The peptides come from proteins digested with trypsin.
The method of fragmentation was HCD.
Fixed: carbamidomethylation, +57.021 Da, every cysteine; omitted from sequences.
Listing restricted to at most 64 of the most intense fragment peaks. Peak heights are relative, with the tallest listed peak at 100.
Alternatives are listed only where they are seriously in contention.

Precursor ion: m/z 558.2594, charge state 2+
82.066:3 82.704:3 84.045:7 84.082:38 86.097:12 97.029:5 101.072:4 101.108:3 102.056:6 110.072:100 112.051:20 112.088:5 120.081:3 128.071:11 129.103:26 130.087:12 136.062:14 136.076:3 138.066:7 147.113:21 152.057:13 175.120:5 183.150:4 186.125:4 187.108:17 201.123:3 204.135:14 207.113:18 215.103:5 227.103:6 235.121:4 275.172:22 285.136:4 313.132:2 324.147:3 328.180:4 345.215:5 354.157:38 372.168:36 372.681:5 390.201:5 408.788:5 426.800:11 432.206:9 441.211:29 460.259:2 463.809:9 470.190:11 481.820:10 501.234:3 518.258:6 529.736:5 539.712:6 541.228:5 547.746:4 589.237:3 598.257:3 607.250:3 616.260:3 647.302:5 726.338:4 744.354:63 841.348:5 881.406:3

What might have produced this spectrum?
SFHPEQDAGK
Probability: 99%

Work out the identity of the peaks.
110.072 immonium H
744.354 y7
354.157 b3-H2O
84.082 immonium K-NH3
372.168 b3
441.211 y8²⁺
129.103 y1-H2O
275.172 y3
147.113 y1
207.113 a2
187.108 y2-NH3
204.135 y2
130.087 y1-NH3
470.190 internal PEQD
432.206 y8-H2O²⁺
84.045 immonium E-H2O
518.258 y5
102.056 immonium E
227.103 internal PE
841.348 b7
541.228 internal PEQDA
372.681 y7²⁺
647.302 y6
390.201 y4
235.121 internal HP
186.125 y2-H2O
726.338 y7-H2O
285.136 internal FH
101.072 immonium Q
501.234 y5-NH3
881.406 y8
120.081 immonium F
101.108 immonium K

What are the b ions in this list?
b3 and b7.